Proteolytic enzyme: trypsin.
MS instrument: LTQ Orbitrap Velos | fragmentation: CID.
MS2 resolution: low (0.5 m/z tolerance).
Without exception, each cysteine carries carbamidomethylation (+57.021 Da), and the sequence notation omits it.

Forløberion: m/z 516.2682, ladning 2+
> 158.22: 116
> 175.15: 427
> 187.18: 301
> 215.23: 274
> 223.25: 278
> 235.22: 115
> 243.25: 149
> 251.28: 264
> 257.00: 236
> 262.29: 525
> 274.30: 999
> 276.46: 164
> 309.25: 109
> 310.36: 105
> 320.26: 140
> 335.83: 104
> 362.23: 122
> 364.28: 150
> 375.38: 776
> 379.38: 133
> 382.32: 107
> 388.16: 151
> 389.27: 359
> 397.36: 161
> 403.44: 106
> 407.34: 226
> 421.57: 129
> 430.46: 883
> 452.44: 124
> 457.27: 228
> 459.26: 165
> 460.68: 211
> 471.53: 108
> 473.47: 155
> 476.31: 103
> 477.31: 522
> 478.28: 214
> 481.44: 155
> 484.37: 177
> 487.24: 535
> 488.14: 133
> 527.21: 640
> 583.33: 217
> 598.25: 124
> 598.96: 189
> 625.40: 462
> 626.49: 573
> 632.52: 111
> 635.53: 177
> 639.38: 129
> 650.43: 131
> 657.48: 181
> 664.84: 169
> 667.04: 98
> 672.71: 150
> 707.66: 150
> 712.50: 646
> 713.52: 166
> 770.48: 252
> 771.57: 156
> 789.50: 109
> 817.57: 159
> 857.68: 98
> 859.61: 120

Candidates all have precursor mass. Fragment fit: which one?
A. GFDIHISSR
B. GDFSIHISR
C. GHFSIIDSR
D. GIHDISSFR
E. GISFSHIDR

Choice B (GDFSIHISR). Per candidate, the matched b and y ions number 8 for A, 14 for B, 6 for C, 4 for D and 5 for E.

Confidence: very high
Explained peaks: {"y1-NH3": 158.22, "y1": 175.15, "y4 2+": 257.00, "y2": 262.29, "b3": 320.26, "y3": 375.38, "b4-H2O": 389.27, "b4": 407.34, "y7 2+": 430.46, "y5": 625.40, "b6-H2O": 639.38, "b6": 657.48, "y6": 712.50, "y6 M+1": 713.52, "b7": 770.48, "b7 M+1": 771.57, "b8": 857.68, "y7": 859.61}